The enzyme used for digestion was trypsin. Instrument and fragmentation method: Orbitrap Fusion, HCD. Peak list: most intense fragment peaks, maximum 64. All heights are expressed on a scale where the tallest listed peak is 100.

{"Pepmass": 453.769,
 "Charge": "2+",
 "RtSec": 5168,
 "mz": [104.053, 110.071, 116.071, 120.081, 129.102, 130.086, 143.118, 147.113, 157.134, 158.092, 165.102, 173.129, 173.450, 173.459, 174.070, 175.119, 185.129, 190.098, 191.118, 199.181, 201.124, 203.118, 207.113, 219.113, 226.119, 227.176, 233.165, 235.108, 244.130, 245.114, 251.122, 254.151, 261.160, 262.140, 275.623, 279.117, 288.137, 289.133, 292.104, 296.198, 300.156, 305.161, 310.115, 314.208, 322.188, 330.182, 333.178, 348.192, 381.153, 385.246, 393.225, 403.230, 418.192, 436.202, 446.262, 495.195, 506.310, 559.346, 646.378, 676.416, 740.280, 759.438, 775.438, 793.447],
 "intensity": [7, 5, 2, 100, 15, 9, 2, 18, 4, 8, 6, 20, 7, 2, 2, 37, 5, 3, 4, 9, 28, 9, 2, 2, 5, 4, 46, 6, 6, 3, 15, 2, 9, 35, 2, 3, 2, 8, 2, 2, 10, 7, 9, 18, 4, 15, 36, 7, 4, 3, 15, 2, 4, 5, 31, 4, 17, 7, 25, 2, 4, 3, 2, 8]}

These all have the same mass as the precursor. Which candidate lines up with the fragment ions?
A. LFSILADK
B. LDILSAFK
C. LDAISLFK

Pick A, LFSILADK. Matched ions (b and y): 9 for A, 2 for B and 3 for C.

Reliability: firm, 99%
Peak assignments: 147.113 -> y1+ +K, 262.140 -> y2+ +D, 333.178 -> y3+ +A, 446.262 -> y4+ +L, 559.346 -> y5+ +I, 646.378 -> y6+ +S, 793.447 -> y7+ +F, 261.160 -> b2+ +LF, 348.192 -> b3+ +S, 129.102 -> y1-H2O+, 130.086 -> y1-NH3+, 244.130 -> y2-H2O+, 245.114 -> y2-NH3+, 775.438 -> y7-H2O+, 330.182 -> b3-H2O+, 233.165 -> a2+, 157.134 -> LA-CO internal, 173.129 -> SI-CO internal, 185.129 -> LA internal, 199.181 -> IL-CO internal, 201.124 -> SI internal, 207.113 -> FS-CO internal, 227.176 -> IL internal, 235.108 -> FS internal, 296.198 -> SIL-H2O internal, 300.156 -> LAD internal, 314.208 -> SIL internal, 385.246 -> SILA internal, 120.081 -> immonium F